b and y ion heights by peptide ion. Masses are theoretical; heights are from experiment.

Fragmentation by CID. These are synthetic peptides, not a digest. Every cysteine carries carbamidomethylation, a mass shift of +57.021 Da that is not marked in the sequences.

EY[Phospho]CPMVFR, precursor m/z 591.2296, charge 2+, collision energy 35
175.119 (30) (y1),
322.187 (1000) (y2),
373.080 (40) (b2),
405.193 (30) (y6 2+),
421.256 (360) (y3),
526.708 (10) (y7 2+),
533.110 (60) (b3),
552.296 (80) (y4),
649.349 (610) (y5),
761.203 (20) (b5),
809.380 (100) (y6),
860.272 (70) (b6),
1007.340 (20) (b7)

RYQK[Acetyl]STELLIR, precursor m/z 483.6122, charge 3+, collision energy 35
175.119 (90) (y1),
201.147 (10) (y3 2+),
257.689 (70) (y4 2+),
288.203 (480) (y2),
309.672 (260) (b4 2+),
322.211 (50) (y5 2+),
353.188 (190) (b5 2+),
372.734 (150) (y6 2+),
401.287 (560) (y3),
403.711 (210) (b6 2+),
416.250 (50) (y7 2+),
448.230 (50) (b3),
468.233 (620) (b7 2+),
501.303 (40) (y8 2+),
514.371 (620) (y4),
524.775 (600) (b8 2+),
581.317 (1000) (b9 2+),
618.336 (120) (b4),
637.859 (340) (b10 2+),
643.414 (530) (y5),
705.368 (80) (b5),
744.461 (120) (y6),
806.416 (70) (b6),
831.493 (70) (y7),
935.458 (100) (b7),
1048.542 (20) (b8)

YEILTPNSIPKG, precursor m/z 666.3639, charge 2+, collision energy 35
204.134 (20) (y2),
293.113 (470) (b2),
301.187 (470) (y3),
356.703 (20) (y7 2+),
406.197 (370) (b3),
407.227 (100) (y8 2+),
414.271 (70) (y4),
463.769 (40) (y9 2+),
501.303 (70) (y5),
519.281 (260) (b4),
520.311 (200) (y10 2+),
584.832 (90) (y11 2+),
615.346 (120) (y6),
620.329 (390) (b5),
628.848 (190) (b11 2+),
712.399 (860) (y7),
717.382 (60) (b6),
813.446 (1000) (y8),
831.425 (80) (b7),
918.457 (240) (b8),
926.531 (660) (y9),
1031.541 (590) (b9),
1039.615 (480) (y10),
1128.594 (30) (b10),
1168.657 (20) (y11)

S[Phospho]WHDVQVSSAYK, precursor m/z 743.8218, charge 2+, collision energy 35
310.176 (160) (y2),
327.676 (110) (y6 2+),
354.085 (40) (b2),
381.213 (330) (y3),
391.706 (10) (y7 2+),
417.153 (40) (b6 2+),
441.240 (90) (y8 2+),
466.687 (20) (b7 2+),
468.245 (110) (y4),
491.144 (130) (b3),
498.753 (150) (y9 2+),
510.203 (50) (b8 2+),
553.719 (40) (b9 2+),
555.277 (1000) (y5),
567.283 (710) (y10 2+),
589.237 (40) (b10 2+),
606.171 (110) (b4),
654.346 (270) (y6),
660.323 (850) (y11 2+),
670.769 (180) (b11 2+),
705.239 (260) (b5),
782.404 (300) (y7),
833.298 (70) (b6),
881.473 (320) (y8),
932.366 (110) (b7),
996.500 (940) (y9),
1019.398 (40) (b8),
1106.430 (20) (b9),
1133.559 (100) (y10),
1177.467 (30) (b10),
1340.531 (70) (b11)

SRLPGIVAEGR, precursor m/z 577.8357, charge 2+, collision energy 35
175.119 (100) (y1),
244.140 (130) (b2),
312.695 (10) (b6 2+),
322.690 (10) (y6 2+),
351.201 (30) (y7 2+),
357.224 (100) (b3),
399.727 (60) (y8 2+),
454.277 (10) (b4),
456.269 (1000) (y9 2+),
511.299 (30) (b5),
531.289 (10) (y5),
534.320 (10) (y10 2+),
624.383 (30) (b6),
798.447 (40) (y8),
911.531 (20) (y9),
980.552 (240) (b10)

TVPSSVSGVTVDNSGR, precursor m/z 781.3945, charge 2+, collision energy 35
433.215 (10) (y4),
548.242 (30) (y5),
571.309 (20) (b6),
647.311 (20) (y6),
681.336 (1000) (y14 2+),
748.358 (70) (y7),
814.430 (20) (b9),
904.448 (40) (y9),
991.480 (60) (y10),
1361.666 (30) (y14)

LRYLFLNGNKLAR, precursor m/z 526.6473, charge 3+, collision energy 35
175.119 (250) (y1),
244.171 (50) (y4 2+),
246.156 (183) (y2),
270.192 (83) (b2),
273.674 (33) (b4 2+),
301.193 (83) (y5 2+),
329.703 (133) (y6 2+),
347.208 (117) (b5 2+),
359.240 (600) (y3),
386.725 (183) (y7 2+),
403.750 (117) (b6 2+),
433.256 (150) (b3),
443.267 (250) (y8 2+),
460.771 (183) (b7 2+),
487.335 (367) (y4),
489.282 (217) (b8 2+),
516.801 (483) (y9 2+),
546.340 (433) (b4),
573.343 (50) (y10 2+),
601.378 (300) (y5),
610.351 (133) (b10 2+),
654.875 (350) (y11 2+),
658.399 (633) (y6),
666.893 (467) (b11 2+),
693.408 (1000) (b5),
702.411 (650) (b12 2+),
772.442 (450) (y7),
806.492 (633) (b6),
885.526 (83) (y8),
920.535 (183) (b7),
977.557 (67) (b8),
1091.600 (50) (b9)

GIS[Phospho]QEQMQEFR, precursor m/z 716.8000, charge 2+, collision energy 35
322.187 (610) (y2),
338.111 (50) (b3),
355.668 (20) (y5 2+),
419.697 (10) (y6 2+),
451.230 (900) (y3),
466.170 (50) (b4),
484.219 (50) (y7 2+),
548.248 (60) (y8 2+),
579.289 (1000) (y4),
595.212 (270) (b5),
631.747 (440) (y9 2+),
688.289 (120) (y10 2+),
710.329 (680) (y5),
723.271 (30) (b6),
838.388 (760) (y6),
854.311 (150) (b7),
967.430 (510) (y7),
982.370 (160) (b8),
1095.489 (140) (y8),
1111.413 (130) (b9),
1258.481 (100) (b10),
1262.487 (80) (y9)

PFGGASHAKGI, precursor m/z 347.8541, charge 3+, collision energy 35
132.102 (20) (y1),
189.123 (30) (y2),
245.128 (120) (b2),
263.161 (100) (y5 2+),
302.150 (10) (b3),
306.677 (40) (y6 2+),
317.218 (30) (y3),
327.653 (70) (b7 2+),
342.195 (20) (y7 2+),
363.172 (10) (b8 2+),
370.706 (60) (y8 2+),
388.255 (130) (y4),
399.217 (850) (y9 2+),
427.219 (50) (b9 2+),
430.208 (20) (b5),
455.730 (60) (b10 2+),
472.751 (1000) (y10 2+),
517.241 (20) (b6),
525.314 (40) (y5),
612.346 (30) (y6)

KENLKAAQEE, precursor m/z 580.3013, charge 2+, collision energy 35
258.145 (81) (b2),
277.103 (203) (y2),
372.188 (297) (b3),
405.162 (189) (y3),
442.253 (149) (b8 2+),
476.199 (230) (y4),
485.272 (986) (b4),
506.775 (838) (b9 2+),
516.254 (149) (y9 2+),
547.236 (284) (y5),
613.367 (176) (b5),
675.331 (514) (y6),
684.404 (243) (b6),
755.441 (500) (b7),
788.415 (811) (y7),
883.500 (1000) (b8),
902.458 (27) (y8),
1012.542 (230) (b9),
1031.500 (176) (y9)

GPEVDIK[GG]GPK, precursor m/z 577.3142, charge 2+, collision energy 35
244.166 (50) (y2),
284.124 (320) (b3),
301.187 (470) (y3),
383.193 (150) (b4),
386.222 (10) (y6 2+),
435.756 (10) (y7 2+),
498.219 (140) (b5),
500.277 (40) (y8 2+),
504.261 (40) (b9 2+),
543.325 (340) (y4),
548.803 (390) (y9 2+),
611.304 (130) (b6),
656.409 (320) (y5),
771.436 (1000) (y6),
853.441 (450) (b7),
870.504 (580) (y7),
910.463 (60) (b8),
999.547 (180) (y8),
1007.516 (40) (b9)